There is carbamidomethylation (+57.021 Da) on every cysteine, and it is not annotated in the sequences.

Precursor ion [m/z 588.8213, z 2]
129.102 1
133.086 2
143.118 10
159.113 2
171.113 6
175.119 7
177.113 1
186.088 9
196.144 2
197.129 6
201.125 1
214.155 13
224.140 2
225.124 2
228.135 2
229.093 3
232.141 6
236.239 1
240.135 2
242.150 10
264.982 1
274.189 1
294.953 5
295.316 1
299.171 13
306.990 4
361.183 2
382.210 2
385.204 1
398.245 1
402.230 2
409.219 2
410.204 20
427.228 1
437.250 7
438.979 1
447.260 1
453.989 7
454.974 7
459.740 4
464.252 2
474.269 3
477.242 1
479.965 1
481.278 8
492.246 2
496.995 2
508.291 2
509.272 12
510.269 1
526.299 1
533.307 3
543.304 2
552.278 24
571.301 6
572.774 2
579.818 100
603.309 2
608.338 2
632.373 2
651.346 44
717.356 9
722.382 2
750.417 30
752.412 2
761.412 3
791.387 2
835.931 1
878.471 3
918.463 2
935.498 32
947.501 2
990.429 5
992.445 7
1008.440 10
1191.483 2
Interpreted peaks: p-H2O^2 579.818, y5 651.346, y8 935.498, y6 750.417, y4 552.278, b4-NH3 410.204, b3 299.171, a2 214.155, b5-NH3 509.272, b2 242.150, internal LG-CO 143.118, internal GQ 186.088, y1 175.119, y3 437.250, internal LG 171.113, y8-NH3^2 459.740, y7 878.471, b2-H2O 224.140, b7-H2O 722.382, b4-H2O 409.219, b2-NH3 225.124, b6-NH3 608.338, y8-NH3 918.463, b5-H2O 508.291, internal QV 228.135, y2 274.189, b5 526.299, b4 427.228
Rank 1: QLGQVVDYVR
Estimated confidence: 0.99
Mods: none
Calculated monoisotopic mass: 1175.6299 Da
Intensity explained: 72%
Bonds covered: 8 of 9
Source protein: Ubiquitin carboxyl-terminal hydrolase 16 (USP16, Q9Y5T5)
Protein positions: 130-139
Species: Homo sapiens
Neutral mass: 1175.628 Da
Stretches of unproven order: Q1-L2

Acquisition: Source species: Homo sapiens. Fragment ions were generated by HCD.